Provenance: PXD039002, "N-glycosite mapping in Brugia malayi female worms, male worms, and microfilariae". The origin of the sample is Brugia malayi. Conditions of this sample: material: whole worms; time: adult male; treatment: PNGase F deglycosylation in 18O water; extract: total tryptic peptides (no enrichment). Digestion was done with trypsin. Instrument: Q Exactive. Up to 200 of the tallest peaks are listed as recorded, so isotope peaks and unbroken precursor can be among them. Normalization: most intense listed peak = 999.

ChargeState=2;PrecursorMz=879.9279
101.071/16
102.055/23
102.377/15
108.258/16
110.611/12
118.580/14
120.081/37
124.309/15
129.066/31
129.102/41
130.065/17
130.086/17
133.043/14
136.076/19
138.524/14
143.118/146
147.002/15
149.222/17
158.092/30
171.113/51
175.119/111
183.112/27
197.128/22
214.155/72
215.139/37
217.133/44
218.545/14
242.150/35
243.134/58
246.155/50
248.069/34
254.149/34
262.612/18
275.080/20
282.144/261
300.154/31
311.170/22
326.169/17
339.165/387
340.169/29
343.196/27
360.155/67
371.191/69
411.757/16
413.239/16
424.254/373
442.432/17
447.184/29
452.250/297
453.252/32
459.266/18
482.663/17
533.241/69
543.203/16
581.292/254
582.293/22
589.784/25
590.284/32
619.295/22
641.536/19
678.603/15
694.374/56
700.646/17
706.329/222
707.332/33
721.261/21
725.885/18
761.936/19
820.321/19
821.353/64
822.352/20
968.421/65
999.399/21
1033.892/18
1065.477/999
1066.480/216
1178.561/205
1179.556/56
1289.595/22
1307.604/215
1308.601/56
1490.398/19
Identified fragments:
y1	175.12
y2	246.16
y4	459.27
y5	619.30
y6	706.33
y7	821.35
y8	968.42
y9	1065.48
y9++	533.24
y10	1178.56
y10++	589.78
y11	1307.60
b3	282.14
b4	339.17
b5	452.25
b6	581.29
b7	694.37
y1-NH3	158.09
y11-H2O	1289.60
a2	183.11
a3	254.15
a4	311.17
a5	424.25
AG internal	129.07
VA-CO internal	143.12
VA internal	171.11
IE-CO internal	215.14
AGI internal	242.15
IE internal	243.13
SC(cam) internal	248.07
C(cam)N internal	275.08
GIE internal	300.15
PFD internal	360.16
AGIE internal	371.19
GIEL internal	413.24
PFDS internal	447.18
PFDSC(cam)N internal	721.26
imm(Q)	101.07
imm(E)	102.06
imm(F)	120.08
imm(C(cam))	133.04
b4 M+1	340.17
b5 M+1	453.25
b6 M+1	582.29
y10++ M+1	590.28
y6 M+1	707.33
y7 M+1	822.35
y9 M+1	1066.48
y10 M+1	1179.56
y11 M+1	1308.60
Interpretation: (pyro)-QVAGIELPFDSC(cam)NVAR
P(correct): 99%
Mods: cyclisation to pyroglutamate on the N-terminus and carbamidomethylation on C12; Precursor error: +0.3 ppm; Explained intensity: 89%; Backbone bonds with an ion: 12 of 15; Protein match: Bm2821 (Bm2821, A0A0H5S484)